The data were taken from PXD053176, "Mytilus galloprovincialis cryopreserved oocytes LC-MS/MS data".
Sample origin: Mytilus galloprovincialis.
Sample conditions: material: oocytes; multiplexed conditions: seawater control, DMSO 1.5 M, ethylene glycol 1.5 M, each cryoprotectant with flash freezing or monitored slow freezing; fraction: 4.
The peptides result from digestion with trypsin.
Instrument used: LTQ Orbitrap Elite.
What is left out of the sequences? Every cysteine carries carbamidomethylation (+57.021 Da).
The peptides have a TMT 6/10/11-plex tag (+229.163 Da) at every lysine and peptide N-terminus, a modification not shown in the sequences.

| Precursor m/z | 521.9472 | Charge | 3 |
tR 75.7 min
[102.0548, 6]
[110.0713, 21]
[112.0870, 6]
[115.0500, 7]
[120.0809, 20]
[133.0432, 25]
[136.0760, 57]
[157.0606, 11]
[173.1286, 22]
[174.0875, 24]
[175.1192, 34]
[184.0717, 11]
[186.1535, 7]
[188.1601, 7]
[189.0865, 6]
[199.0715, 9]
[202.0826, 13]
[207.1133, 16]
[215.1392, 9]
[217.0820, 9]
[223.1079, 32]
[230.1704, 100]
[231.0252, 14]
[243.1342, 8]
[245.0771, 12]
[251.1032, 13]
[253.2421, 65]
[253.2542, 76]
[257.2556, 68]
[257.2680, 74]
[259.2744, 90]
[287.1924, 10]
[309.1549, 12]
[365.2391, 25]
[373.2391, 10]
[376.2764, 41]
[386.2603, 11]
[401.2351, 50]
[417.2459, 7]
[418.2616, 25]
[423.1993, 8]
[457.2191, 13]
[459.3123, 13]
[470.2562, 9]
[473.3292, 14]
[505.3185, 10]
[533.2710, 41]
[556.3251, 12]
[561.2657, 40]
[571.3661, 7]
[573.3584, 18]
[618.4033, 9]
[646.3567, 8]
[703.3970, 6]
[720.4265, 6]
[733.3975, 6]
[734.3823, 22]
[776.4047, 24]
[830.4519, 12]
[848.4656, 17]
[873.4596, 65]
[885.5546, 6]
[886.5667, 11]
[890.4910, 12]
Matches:
1. GNCLPGYRIER - 99%
Modified residues: only the fixed ones | Intensity explained: 34% | Cleavages seen: 6 of 10 | Source protein: Uncharacterized protein (MGAL_10B058600, A0A8B6F3H4) | Residues: 1306-1316 | Taxon: Mytilus galloprovincialis | Neutral mass: 1562.820 Da
Peak annotations: {"cleaved tag": 230.17, "y7-NH3": 873.46, "imm. Y": 136.08, "b2": 401.24, "a3": 533.27, "b3": 561.27, "y1": 175.12, "imm. C(cam)": 133.04, "y6-NH3": 776.40, "y7": 890.49, "y4-NH3": 556.33, "a2": 373.24, "b1": 287.19, "y3": 417.25, "imm. E": 102.05, "imm. R-NH3": 112.09}